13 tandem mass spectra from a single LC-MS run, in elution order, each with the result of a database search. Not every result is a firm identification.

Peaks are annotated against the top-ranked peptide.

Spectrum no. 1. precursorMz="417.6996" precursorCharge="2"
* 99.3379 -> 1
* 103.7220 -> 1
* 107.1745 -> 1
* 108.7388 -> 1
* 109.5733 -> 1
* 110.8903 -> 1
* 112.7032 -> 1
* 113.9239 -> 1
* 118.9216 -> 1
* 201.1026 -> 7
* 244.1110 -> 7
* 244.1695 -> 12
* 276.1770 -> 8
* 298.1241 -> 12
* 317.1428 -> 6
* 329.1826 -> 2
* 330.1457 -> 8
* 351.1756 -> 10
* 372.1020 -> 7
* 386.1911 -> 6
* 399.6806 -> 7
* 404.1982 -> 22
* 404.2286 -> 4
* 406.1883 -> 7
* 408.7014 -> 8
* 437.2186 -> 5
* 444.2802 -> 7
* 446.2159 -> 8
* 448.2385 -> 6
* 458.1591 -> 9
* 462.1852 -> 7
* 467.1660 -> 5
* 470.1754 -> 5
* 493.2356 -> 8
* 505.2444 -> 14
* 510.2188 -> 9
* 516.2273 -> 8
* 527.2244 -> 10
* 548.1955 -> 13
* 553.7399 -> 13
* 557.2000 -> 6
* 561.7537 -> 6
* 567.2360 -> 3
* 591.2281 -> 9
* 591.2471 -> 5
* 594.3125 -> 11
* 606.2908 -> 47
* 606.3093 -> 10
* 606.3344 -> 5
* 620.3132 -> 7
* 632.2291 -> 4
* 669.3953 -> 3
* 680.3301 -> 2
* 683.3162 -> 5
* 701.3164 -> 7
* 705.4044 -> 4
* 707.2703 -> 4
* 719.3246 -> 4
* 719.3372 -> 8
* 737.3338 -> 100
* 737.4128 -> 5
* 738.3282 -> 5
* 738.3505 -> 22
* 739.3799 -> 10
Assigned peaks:
244.17  y2
404.20  y3
505.24  y4
606.29  y5
737.33  y6
330.15  b3
591.23  b5
719.32  y6-H2O
201.10  a2
Rank 1: PMTTC[Carbamidomethyl]PK, probability 95%
Intensity explained: 40%
Bonds covered: 5 of 6
Precursor neutral mass: 833.385 Da

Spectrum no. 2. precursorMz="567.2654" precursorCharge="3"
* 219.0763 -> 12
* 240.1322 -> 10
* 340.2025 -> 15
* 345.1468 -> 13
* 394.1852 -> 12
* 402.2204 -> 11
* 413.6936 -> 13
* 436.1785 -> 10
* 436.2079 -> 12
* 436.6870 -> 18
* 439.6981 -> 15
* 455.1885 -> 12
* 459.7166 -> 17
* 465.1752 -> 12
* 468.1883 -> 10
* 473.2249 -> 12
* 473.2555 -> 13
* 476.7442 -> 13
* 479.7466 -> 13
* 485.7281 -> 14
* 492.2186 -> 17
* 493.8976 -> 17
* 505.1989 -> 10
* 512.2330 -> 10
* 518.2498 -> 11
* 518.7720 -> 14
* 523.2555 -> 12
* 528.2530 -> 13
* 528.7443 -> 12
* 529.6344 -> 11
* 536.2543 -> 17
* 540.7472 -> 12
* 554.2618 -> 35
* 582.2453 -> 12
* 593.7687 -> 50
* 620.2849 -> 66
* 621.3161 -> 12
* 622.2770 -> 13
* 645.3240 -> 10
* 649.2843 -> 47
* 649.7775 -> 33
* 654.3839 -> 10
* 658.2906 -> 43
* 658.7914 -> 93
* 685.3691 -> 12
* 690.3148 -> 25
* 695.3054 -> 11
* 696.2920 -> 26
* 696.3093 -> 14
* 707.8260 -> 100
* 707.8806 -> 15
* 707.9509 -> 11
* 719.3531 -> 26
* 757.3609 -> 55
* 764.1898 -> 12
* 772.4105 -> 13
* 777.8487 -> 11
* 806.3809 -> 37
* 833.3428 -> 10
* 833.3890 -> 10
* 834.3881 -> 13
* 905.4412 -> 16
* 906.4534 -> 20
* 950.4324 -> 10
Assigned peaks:
492.22  y5
620.28  y7
719.35  y8
833.39  y9
485.73  y10++
536.25  y11++
593.77  y12++
658.29  y13++
707.83  y14++
757.36  y15++
540.75  b10++
649.28  y13-H2O++
649.78  y13-NH3++
468.19  int. N[Deamidated]THN
Rank 1: GEVVEN[Deamidated]THNVGAGGC[Carbamidomethyl]AK, probability 95%
Intensity explained: 39%
Bonds covered: 10 of 16
Precursor neutral mass: 1698.774 Da

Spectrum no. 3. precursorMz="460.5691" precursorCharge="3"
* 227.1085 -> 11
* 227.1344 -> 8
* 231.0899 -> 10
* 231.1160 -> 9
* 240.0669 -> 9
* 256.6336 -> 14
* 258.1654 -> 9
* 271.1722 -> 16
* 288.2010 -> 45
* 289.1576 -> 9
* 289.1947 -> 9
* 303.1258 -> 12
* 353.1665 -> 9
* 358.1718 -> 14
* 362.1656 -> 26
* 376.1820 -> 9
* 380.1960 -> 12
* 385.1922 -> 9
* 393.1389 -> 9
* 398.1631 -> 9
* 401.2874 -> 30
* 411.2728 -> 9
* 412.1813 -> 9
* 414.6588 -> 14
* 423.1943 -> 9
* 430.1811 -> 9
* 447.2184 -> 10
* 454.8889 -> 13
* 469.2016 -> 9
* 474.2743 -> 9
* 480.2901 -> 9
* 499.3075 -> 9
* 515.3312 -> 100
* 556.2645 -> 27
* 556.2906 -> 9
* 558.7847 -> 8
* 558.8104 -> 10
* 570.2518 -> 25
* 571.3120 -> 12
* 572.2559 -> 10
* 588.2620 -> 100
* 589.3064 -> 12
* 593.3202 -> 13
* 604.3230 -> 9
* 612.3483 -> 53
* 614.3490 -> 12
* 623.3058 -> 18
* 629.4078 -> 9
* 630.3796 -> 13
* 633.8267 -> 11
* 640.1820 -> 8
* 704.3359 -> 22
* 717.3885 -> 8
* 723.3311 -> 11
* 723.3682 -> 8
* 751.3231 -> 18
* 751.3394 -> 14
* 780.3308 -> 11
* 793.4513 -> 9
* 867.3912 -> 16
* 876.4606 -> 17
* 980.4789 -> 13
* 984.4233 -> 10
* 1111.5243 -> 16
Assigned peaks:
288.20  y2
401.29  y3
515.33  y4
258.17  y4++
358.17  b4
588.26  b6
751.32  b7
271.17  y2-NH3
612.35  y5-NH3
876.46  y7-NH3
469.20  b5-H2O
570.25  b6-H2O
723.33  a7
454.89  prec-NH3+++
Rank 1: GGDKETYNNIIR, probability 99%
Intensity explained: 45%
Bonds covered: 6 of 11
Precursor neutral mass: 1378.685 Da
Termini: one end was not made by the enzyme

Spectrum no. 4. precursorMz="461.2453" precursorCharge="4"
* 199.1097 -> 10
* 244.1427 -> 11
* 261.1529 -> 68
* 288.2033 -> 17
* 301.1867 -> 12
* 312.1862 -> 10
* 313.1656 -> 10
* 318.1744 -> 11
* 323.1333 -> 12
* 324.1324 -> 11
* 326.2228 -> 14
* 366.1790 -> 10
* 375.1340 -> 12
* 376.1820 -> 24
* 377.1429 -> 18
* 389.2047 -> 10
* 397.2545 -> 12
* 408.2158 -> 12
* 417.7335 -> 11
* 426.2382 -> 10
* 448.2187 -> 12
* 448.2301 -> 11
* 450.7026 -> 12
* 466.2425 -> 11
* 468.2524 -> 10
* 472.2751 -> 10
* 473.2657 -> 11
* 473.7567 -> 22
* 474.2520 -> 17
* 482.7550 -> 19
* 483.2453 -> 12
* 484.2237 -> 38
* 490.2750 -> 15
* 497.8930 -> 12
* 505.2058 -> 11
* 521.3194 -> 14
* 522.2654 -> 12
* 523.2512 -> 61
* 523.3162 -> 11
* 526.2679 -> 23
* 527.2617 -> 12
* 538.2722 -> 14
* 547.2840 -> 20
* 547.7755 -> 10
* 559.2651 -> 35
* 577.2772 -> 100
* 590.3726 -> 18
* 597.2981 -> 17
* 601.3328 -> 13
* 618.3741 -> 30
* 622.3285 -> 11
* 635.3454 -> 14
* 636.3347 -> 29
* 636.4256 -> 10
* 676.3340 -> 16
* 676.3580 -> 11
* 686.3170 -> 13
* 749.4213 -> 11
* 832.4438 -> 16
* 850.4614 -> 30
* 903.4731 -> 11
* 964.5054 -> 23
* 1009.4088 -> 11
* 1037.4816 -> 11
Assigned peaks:
261.15  y2
376.18  y3
523.25  y4
636.33  y5
618.37  b6
749.42  b7
850.46  b8
964.51  b9
482.76  b9++
547.28  b10++
832.44  b8-H2O
473.76  b9-H2O++
538.27  b10-H2O++
377.14  int. FN[Deamidated]N
490.28  int. PVHGV
Rank 1: KPVHGVMTNEIIFN[Deamidated]NK, probability 90%; else KPVHGVMTNEIIFNN[Deamidated]K, probability 5%
The site of the modification is ambiguous.
Intensity explained: 35%
Bonds covered: 9 of 15
Precursor neutral mass: 1840.952 Da

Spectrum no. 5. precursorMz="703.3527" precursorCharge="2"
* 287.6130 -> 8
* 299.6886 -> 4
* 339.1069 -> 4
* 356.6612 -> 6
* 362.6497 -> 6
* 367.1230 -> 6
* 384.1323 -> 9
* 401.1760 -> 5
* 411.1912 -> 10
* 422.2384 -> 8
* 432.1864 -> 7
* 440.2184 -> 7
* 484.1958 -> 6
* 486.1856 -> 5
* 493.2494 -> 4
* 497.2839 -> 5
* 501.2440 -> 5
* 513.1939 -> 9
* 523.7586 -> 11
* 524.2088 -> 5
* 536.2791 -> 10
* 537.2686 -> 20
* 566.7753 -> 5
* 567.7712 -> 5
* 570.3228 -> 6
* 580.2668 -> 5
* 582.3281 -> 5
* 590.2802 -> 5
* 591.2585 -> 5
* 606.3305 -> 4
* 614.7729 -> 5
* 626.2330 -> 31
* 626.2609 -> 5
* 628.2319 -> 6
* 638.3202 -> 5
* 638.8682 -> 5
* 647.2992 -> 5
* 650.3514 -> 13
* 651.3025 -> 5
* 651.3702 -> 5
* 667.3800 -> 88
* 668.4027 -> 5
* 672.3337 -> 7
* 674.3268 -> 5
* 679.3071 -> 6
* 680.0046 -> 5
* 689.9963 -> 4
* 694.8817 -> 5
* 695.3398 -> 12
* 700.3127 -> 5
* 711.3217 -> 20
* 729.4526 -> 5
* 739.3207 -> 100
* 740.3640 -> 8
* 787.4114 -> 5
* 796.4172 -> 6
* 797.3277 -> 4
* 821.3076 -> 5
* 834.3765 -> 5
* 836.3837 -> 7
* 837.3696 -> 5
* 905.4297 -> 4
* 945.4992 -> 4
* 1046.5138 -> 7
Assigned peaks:
570.32  y5
667.38  y6
384.13  b3
626.23  b5
739.32  b6
836.38  b7
1046.51  b9
523.76  b9++
650.35  y6-NH3
711.32  a6
422.24  int. NIPP
493.25  int. HQNI
Rank 1: MDHQNIPPLNNL, probability 70%
Precursor neutral mass: 1404.691 Da

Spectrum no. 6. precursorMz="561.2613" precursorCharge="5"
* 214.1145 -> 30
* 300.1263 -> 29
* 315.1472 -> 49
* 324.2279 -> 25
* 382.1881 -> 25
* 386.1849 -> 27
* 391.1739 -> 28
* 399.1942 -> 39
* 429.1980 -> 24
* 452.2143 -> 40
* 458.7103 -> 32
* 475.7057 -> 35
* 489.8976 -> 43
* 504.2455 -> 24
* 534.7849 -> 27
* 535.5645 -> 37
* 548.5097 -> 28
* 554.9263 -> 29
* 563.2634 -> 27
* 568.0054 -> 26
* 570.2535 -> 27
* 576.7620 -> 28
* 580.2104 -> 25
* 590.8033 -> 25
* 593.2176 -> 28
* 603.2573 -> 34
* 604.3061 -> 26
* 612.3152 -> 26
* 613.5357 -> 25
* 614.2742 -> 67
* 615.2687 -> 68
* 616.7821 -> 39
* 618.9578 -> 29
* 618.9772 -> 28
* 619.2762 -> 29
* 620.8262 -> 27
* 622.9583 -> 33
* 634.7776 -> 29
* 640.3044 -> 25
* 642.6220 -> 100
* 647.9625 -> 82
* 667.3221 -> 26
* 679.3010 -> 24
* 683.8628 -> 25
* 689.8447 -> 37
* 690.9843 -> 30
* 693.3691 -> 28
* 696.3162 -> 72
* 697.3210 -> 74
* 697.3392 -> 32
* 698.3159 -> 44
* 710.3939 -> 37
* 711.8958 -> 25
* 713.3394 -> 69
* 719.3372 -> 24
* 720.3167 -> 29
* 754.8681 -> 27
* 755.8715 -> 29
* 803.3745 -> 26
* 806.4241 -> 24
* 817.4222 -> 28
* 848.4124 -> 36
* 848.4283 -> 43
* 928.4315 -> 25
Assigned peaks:
928.43  y7
689.84  y11++
848.41  y14++
619.28  y15+++
697.32  y17+++
315.15  b2
614.27  b5
713.34  b6
696.32  b6-NH3
Rank 1: WQQGNVFSC[Carbamidomethyl]SVMHEALHN[Deamidated]HYTQK, probability 50%; else WQQGNVFSC[Carbamidomethyl]SVMHEALHNHYTQ[Deamidated]K, probability 25%; else WQQGNVFSC[Carbamidomethyl]SVMHEALHNHYTQK as its M+1 isotope, probability 5%
Precursor neutral mass: 2801.270 Da

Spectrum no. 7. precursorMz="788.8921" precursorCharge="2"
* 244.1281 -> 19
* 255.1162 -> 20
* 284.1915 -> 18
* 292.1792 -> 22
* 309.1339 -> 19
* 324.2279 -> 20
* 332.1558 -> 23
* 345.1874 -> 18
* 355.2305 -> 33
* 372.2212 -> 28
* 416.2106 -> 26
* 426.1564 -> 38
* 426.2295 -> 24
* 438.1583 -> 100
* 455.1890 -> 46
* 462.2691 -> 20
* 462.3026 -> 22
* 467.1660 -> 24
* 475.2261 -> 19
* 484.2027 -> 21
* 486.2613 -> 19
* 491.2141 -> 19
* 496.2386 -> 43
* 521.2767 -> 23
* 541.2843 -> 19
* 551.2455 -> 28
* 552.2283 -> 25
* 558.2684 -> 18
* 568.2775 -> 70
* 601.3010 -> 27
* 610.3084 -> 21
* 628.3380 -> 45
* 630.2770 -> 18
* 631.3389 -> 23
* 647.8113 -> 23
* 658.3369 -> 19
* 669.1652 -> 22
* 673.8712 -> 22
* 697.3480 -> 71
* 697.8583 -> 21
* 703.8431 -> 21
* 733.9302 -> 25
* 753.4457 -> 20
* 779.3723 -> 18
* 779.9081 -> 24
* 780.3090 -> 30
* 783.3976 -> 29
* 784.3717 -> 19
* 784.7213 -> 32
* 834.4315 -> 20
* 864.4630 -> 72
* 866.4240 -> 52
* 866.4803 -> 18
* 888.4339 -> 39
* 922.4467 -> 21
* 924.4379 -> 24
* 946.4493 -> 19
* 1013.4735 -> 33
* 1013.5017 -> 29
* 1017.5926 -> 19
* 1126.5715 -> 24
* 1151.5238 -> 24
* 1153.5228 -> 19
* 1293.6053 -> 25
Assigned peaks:
462.27  y4
834.43  y8
475.23  y9++
1151.52  y11
1293.61  y13
703.84  y14++
284.19  b3
355.23  b4
628.34  b7
610.31  b7-H2O
Rank 1: GLIAADSN[Deamidated]GLSDPFAK, probability 30%
Precursor neutral mass: 1575.770 Da

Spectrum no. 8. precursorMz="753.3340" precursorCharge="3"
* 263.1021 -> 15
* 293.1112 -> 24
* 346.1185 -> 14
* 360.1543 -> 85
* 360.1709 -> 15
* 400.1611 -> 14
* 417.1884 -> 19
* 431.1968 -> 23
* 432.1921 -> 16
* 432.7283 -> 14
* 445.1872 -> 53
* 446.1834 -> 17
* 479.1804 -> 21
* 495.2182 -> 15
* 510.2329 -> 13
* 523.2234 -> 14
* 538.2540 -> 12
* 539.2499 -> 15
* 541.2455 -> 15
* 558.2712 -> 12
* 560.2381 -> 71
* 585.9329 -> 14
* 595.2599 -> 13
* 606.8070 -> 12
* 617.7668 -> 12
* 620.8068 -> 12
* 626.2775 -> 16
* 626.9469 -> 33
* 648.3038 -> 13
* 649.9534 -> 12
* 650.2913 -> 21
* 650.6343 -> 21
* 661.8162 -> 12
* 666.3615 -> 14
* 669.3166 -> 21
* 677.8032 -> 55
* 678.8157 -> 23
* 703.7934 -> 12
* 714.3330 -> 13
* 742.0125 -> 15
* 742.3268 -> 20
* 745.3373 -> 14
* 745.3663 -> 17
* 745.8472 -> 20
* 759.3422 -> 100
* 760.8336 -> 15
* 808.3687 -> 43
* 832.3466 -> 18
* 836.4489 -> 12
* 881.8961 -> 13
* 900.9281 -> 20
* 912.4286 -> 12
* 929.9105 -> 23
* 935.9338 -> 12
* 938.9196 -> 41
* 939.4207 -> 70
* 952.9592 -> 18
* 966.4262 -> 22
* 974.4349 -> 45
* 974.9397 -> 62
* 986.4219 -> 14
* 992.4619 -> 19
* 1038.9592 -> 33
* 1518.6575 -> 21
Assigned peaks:
346.12  b3
445.19  b4
558.27  b5
1518.66  b13
808.37  b14++
881.90  b15++
938.92  b16++
974.43  b17++
1038.96  b18++
293.11  y2-H2O
479.18  y4-NH3
541.25  b5-NH3
929.91  b16-H2O++
495.22  int. HLED
523.22  int. DYPF
939.42  b16++ iso1
974.94  b17++ iso1
Rank 1: AC[Carbamidomethyl]NVLQ[Deamidated]SSHLEDYPFNAEY, probability 45%; else AC[Carbamidomethyl]NVLQSSHLEDYPFN[Deamidated]AEY, probability 40%
The site of the modification is ambiguous.
Precursor neutral mass: 2256.980 Da

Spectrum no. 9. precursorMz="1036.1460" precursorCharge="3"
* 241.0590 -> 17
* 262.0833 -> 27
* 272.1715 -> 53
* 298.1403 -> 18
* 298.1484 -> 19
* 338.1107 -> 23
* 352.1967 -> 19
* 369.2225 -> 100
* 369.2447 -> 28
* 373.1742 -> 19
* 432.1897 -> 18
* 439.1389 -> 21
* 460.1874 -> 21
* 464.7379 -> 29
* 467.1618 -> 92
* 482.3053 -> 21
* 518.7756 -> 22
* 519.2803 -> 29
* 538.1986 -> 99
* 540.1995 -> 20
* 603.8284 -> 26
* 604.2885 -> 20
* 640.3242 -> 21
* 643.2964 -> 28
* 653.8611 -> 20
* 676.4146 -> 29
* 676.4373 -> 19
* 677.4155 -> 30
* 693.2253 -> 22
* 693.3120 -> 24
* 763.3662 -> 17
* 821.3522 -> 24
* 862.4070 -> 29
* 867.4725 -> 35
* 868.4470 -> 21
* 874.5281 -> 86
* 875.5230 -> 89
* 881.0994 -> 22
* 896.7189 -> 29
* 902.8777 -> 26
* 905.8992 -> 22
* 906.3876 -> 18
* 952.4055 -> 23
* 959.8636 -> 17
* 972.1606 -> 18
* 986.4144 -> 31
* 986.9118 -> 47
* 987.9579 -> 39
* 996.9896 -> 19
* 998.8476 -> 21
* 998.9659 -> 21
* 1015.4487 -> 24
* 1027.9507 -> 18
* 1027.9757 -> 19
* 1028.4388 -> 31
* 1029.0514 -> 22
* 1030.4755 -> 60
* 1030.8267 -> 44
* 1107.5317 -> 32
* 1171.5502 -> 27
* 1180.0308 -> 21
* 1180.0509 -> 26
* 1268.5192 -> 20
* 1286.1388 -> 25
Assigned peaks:
272.17  y2
369.22  y3
482.31  y4
676.41  y6
874.53  y8
603.83  y11++
1180.05  y20++
338.11  b3
467.16  b4
538.20  b5
821.35  b14++
986.41  b17++
352.20  y3-NH3
1171.55  y20-NH3++
1027.95  b18-H2O++
1028.44  b18-NH3++
1030.48  prec-NH3+++
298.14  int. PEA
373.17  int. EDK
432.19  int. C[Carbamidomethyl]VAT
460.19  int. TC[Carbamidomethyl]PT
986.91  b17++ iso1
Rank 1: C[Pyro-carbamidomethyl]PPEAPIFDEDKMQC[Carbamidomethyl]VATC[Carbamidomethyl]PTPPLPPR, probability 40%
Precursor neutral mass: 3105.416 Da

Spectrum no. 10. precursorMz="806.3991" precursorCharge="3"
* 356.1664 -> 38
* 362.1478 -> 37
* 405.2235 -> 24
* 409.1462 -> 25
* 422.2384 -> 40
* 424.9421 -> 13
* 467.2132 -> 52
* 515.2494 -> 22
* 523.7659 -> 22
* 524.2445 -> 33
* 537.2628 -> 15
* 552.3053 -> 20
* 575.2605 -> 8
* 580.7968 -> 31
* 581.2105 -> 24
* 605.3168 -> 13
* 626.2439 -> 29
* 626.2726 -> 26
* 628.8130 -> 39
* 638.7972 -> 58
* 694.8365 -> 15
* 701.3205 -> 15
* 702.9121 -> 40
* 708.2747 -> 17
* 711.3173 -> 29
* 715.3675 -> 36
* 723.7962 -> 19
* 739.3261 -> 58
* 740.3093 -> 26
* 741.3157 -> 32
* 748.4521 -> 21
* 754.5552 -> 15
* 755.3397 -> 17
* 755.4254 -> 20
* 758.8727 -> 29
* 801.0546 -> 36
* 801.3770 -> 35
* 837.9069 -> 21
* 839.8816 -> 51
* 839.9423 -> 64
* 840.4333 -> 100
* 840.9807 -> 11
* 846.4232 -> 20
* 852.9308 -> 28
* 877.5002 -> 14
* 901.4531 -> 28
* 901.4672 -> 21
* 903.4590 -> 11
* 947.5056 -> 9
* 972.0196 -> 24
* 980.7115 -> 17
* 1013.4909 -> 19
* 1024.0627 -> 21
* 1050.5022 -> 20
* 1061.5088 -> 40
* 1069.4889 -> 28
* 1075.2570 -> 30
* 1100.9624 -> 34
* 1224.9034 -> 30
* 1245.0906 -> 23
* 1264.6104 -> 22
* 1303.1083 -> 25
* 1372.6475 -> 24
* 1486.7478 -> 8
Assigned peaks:
552.31  y4
715.37  y5
901.45  y6
515.25  y7++
628.81  y9++
839.94  y13++
626.24  b5
739.33  b6
467.21  b8++
523.77  b9++
694.84  b12++
758.87  b13++
Rank 1: MDHQNIPPLN[Deamidated]NLQWYIYEK, probability 50%; else MDHQNIPPLNN[Deamidated]LQWYIYEK, probability 40%
The site of the modification is ambiguous.
Precursor neutral mass: 2416.175 Da

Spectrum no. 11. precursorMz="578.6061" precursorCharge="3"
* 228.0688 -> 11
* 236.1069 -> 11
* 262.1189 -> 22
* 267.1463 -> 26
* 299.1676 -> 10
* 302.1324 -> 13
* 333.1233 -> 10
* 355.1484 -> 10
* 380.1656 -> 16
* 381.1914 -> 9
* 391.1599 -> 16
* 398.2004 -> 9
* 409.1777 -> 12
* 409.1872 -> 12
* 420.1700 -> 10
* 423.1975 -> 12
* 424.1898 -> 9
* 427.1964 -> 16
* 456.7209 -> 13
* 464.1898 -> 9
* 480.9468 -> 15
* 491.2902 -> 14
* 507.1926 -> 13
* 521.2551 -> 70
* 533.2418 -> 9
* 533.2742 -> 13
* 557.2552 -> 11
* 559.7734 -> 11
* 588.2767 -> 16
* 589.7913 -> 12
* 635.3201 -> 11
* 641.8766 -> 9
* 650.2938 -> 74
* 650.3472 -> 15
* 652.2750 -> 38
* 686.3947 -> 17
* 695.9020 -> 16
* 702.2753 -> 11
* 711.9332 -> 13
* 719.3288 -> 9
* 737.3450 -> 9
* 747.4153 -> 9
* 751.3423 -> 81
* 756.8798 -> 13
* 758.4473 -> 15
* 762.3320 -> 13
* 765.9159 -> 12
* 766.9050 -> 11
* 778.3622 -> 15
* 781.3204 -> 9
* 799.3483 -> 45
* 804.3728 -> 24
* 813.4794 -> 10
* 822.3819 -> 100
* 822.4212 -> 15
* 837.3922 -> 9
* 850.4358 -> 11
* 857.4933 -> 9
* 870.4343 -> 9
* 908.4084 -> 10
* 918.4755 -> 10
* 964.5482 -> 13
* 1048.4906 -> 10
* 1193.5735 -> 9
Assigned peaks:
521.26  y4
650.29  y5
751.34  y6
822.38  y7
262.12  b2
409.19  b3
652.28  b5
799.35  b6
804.37  y7-H2O
1193.57  y10-NH3
507.19  b4-NH3
381.19  a3
391.16  int. FDQ
Rank 1: NFFDQFLATEVC[Carbamidomethyl]SR, probability 99%
Intensity explained: 46%
Bonds covered: 8 of 13
Precursor neutral mass: 1732.796 Da
Termini: one end was not made by the enzyme

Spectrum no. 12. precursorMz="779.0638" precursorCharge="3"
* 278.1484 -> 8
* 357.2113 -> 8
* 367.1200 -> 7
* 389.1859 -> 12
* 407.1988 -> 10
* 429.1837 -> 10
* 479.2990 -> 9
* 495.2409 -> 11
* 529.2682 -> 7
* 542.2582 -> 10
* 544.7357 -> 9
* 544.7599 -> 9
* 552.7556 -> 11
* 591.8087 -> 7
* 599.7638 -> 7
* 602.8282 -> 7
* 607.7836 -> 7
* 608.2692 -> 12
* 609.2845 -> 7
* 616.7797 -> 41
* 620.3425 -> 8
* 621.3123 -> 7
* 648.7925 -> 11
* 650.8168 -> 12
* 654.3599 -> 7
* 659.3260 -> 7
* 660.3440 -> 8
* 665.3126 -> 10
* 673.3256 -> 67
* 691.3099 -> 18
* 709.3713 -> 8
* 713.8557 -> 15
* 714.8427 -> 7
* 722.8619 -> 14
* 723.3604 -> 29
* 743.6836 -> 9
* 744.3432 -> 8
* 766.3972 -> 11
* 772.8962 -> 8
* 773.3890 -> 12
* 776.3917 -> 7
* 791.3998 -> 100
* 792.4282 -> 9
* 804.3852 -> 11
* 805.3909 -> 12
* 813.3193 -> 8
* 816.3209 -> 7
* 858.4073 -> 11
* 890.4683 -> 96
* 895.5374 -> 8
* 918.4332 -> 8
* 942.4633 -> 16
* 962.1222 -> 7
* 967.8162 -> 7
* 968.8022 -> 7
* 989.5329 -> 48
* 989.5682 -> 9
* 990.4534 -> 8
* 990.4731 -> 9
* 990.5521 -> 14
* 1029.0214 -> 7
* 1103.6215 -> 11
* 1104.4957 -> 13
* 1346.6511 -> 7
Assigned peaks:
278.15  y2
407.20  y3
791.40  y7
890.47  y8
989.53  y9
691.31  b6
804.39  b7
918.43  b8
495.24  b9++
1104.50  b10
552.76  b10++
616.78  b11++
673.33  b12++
722.86  b13++
858.41  b16++
1029.02  b19++
389.19  y3-H2O
773.39  y7-H2O
607.78  b11-H2O++
608.27  b11-NH3++
713.86  b13-H2O++
776.39  a7
723.36  b13++ iso1
805.39  b7 iso1
Rank 1: DGDKFQINADQLVVGDLVEMK as its M+1 isotope, probability 99%
Intensity explained: 63%
Bonds covered: 12 of 20
Precursor neutral mass: 2334.170 Da (M+1 peak)

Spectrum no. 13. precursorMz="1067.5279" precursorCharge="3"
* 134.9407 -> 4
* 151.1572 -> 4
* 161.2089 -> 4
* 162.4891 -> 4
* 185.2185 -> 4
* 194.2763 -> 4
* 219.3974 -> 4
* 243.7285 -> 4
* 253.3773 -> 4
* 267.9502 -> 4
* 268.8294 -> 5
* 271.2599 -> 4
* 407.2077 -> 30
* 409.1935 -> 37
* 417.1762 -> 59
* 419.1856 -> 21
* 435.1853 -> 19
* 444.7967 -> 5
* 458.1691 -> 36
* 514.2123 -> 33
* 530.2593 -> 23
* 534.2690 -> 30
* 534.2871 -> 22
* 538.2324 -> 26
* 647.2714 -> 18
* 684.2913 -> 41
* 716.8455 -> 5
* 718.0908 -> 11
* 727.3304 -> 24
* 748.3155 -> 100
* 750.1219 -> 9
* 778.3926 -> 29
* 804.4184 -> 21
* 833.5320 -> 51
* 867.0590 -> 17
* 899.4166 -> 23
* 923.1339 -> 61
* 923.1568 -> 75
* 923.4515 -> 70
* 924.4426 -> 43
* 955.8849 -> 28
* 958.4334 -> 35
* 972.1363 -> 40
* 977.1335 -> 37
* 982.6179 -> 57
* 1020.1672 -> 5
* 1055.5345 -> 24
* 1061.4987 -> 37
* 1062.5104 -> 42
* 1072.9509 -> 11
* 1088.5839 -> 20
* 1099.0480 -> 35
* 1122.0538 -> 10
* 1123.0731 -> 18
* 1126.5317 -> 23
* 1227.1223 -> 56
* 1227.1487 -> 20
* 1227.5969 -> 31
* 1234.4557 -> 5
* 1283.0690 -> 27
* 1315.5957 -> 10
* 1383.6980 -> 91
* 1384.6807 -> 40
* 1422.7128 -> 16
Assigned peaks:
534.27  y4
1122.05  y20++
1227.12  y22++
1383.70  y25++
435.19  b4
647.27  b6
748.32  b7
958.43  b9
417.18  b4-H2O
1061.50  prec-H2O+++
Rank 1: AESFPN[Deamidated]TPLADLGQDVIC[Carbamidomethyl]SHTEGLIC[Carbamidomethyl]LNK, probability 30%
Precursor neutral mass: 3199.562 Da

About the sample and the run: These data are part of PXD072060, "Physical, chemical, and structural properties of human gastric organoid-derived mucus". The study's record names Homo sapiens and Sus scrofa domesticus. Proteins were proteolysed with trypsin. Analysis was carried out on Bruker Daltonics timsTOF series.